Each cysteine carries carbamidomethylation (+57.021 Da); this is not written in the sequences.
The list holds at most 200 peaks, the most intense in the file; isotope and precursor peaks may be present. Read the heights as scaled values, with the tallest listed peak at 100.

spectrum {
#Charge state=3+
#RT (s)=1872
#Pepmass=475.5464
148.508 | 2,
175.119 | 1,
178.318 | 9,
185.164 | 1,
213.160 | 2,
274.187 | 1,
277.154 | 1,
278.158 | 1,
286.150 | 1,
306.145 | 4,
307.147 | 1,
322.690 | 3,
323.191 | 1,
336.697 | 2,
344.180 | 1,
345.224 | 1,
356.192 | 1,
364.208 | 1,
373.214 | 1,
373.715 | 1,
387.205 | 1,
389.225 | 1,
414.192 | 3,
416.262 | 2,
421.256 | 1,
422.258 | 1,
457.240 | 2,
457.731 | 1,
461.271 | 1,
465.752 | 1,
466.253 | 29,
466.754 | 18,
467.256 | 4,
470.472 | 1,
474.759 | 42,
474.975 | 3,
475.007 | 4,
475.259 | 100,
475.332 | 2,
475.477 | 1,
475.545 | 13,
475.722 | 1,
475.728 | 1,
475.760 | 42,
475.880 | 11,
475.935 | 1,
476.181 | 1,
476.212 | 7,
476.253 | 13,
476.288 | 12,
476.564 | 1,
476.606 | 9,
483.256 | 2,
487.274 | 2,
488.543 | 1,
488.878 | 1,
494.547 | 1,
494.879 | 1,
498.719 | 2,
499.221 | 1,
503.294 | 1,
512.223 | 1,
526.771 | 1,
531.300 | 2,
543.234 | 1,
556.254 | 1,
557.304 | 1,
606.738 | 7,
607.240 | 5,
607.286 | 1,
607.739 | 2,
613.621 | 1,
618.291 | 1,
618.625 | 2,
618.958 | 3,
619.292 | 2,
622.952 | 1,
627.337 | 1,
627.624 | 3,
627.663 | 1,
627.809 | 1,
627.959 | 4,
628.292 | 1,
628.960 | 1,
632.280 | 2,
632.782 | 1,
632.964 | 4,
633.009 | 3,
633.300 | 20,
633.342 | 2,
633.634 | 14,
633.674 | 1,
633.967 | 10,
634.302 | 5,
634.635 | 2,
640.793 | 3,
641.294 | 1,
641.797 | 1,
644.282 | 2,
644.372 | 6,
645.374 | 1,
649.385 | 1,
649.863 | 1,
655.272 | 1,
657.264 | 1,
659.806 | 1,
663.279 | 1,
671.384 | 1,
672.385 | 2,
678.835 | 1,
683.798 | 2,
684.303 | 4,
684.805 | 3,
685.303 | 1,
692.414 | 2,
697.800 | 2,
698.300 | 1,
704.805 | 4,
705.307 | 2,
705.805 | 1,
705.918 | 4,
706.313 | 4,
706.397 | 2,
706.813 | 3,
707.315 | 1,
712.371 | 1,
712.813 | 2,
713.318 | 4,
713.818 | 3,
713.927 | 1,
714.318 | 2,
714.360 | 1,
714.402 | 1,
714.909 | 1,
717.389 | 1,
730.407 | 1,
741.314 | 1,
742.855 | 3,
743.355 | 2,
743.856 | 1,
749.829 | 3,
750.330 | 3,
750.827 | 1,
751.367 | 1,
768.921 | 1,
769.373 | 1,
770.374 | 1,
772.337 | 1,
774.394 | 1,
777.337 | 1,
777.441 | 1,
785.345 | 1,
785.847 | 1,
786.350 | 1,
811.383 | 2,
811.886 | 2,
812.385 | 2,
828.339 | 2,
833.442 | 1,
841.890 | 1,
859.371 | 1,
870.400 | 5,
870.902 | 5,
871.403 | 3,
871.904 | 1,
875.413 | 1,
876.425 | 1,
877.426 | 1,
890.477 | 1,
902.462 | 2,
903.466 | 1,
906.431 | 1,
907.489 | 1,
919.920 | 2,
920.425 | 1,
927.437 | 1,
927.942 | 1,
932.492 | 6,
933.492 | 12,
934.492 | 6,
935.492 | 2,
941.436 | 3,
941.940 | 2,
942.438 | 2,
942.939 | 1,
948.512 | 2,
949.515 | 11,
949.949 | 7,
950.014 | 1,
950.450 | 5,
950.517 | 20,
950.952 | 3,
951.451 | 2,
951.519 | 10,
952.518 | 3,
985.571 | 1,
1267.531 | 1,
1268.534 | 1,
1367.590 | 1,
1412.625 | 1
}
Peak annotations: y_1 +R = 175.119, y_9²⁺ = 606.738, y_10²⁺ +L = 663.279, z_5 = 657.264, z_10²⁺ = 655.272, b_2 +VL = 213.160, c_6 = 769.373, c_7 +H = 906.431, c_10 +NSC = 1267.531, a_2 = 185.164, prec³⁺ = 475.545, prec²⁺ = 712.813, y_9²⁺ 13C = 607.240, y_9²⁺ 13C2 = 607.739, c_6 13C = 770.374, c_10 13C = 1268.534
Rank 1: VLFMCTHNSCR
Confidence in the match: 85%
Competing matches: none of these [15%]
Modified residues: only the fixed ones; Cleavages seen: 5 of 10; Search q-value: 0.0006

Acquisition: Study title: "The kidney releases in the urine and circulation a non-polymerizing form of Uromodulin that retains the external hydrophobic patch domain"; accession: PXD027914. The sample: organism: Homo sapiens; method: Orbitrap Fusion Lumos, trypsin digest, EThcD. Protease used: trypsin. The fragmentation method was EThcD.